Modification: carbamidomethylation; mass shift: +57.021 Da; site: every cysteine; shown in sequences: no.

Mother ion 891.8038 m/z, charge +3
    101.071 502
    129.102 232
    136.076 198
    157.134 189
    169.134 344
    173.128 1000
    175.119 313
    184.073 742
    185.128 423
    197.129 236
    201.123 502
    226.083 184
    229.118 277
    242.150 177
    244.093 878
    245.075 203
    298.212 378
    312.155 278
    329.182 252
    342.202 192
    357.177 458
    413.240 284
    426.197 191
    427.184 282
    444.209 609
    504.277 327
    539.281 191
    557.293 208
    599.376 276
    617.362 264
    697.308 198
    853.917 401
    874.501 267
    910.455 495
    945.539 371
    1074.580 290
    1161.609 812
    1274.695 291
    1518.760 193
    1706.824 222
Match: no peptide assigned

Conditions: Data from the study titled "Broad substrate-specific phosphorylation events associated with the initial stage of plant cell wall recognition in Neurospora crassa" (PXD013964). The specimen is from Neurospora crassa. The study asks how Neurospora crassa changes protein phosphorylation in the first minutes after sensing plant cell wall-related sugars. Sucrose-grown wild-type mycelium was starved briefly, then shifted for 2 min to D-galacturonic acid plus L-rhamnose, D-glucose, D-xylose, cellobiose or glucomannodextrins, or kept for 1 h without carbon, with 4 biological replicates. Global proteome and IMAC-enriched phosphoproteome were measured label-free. The digesting enzyme was trypsin. Spectrometer: Q Exactive.